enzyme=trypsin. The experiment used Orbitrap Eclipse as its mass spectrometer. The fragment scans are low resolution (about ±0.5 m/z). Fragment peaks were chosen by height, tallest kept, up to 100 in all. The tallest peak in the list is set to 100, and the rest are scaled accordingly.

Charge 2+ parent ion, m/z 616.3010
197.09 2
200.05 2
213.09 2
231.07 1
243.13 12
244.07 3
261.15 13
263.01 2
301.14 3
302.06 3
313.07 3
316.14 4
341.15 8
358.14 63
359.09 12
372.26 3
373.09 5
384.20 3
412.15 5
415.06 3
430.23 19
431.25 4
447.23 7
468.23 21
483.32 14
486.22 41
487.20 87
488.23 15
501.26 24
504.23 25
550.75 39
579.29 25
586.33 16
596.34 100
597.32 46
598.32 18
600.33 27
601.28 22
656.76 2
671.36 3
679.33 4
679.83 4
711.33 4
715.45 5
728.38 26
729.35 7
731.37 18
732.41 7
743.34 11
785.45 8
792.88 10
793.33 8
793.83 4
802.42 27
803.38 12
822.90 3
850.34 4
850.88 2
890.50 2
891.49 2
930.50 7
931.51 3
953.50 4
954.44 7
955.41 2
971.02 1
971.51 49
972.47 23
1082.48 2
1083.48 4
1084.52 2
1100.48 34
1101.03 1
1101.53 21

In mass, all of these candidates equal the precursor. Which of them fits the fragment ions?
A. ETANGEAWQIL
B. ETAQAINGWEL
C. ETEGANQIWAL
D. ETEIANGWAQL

B - ETAQAINGWEL. The number of matched b and y ions is 5 for A, 14 for B, 3 for C and 4 for D.

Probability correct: 0.99
Identified fragments:
596.34  b6-H2O
487.20  y4-NH3
971.51  b9
597.32  b6-H2O+i
486.22  y4-H2O
1100.48  b10
802.42  y7
600.33  y5-H2O
728.38  b7
504.23  y4
501.26  b5
972.47  b9+i
430.23  b4
731.37  y6
586.33  a6
488.23  y4-NH3+i
483.32  b5-H2O
261.15  y2
243.13  y2-H2O
803.38  y7+i
785.45  b8
729.35  b7+i
447.23  y3
930.50  y8
954.44  b9-NH3
732.41  y6+i
412.15  b4-H2O
711.33  b7-NH3
953.50  b9-H2O
431.25  b4+i
1083.48  b10-NH3
931.51  y8+i
1082.48  b10-H2O
955.41  b9-NH3+i
213.09  b2-H2O
231.07  b2